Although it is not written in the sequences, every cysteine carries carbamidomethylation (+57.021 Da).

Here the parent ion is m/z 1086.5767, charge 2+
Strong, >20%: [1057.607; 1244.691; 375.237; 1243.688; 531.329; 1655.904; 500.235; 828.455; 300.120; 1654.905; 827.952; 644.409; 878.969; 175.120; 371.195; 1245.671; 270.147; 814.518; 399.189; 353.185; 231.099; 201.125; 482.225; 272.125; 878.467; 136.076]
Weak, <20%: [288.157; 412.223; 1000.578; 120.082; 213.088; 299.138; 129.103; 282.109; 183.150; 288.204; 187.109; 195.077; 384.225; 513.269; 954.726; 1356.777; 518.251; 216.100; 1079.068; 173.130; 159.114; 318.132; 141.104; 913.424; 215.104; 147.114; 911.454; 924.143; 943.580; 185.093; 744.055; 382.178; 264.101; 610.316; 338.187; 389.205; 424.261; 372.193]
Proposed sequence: ETSVTPSNLWGGQ(+0.98)GLLGVSIR
Reliability: firm
Not ruled out: none found
Mods: deamidation on Q13
Elemental formula: C95H154N26O32
Theoretical neutral mass: 2171.1222 Da
Neutral mass: 2171.139 Da
Order not fixed by the main ion series: E1-T2, V4-T5, P6-N8, G12-Q13, G14-L15, G17-V18
Fragment annotation: 159.114 is int SV-CO | 173.130 is int VT-CO | 175.120 is y1 | 185.093 is int PS | 187.109 is int SV | 201.125 is int VT | 213.088 is b2-H2O | 231.099 is b2 | 270.147 is int TSV-H2O | 288.157 is int TSV | 288.204 is y2 | 299.138 is int PSN | 300.120 is b3-H2O | 318.132 is b3 | 375.237 is y3 | 389.205 is int TSVT | 399.189 is b4-H2O | 412.223 is int PSNL | 500.235 is b5-H2O | 518.251 is b5 | 531.329 is y5 | 644.409 is y6 | 814.518 is y8 | 827.952 is y16++ | 828.455 is y16++ iso1 | 911.454 is b9-H2O | 1000.578 is y10 | 1057.607 is y11 | 1243.688 is y12 | 1244.691 is y12 iso1 | 1356.777 is y13 | 1654.905 is y16 | 1655.904 is y16 iso1

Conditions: The sample is from Homo sapiens. Recorded for this sample: method: Q Exactive, LC-MS/MS. The protease here was trypsin. Fragmentation | HCD.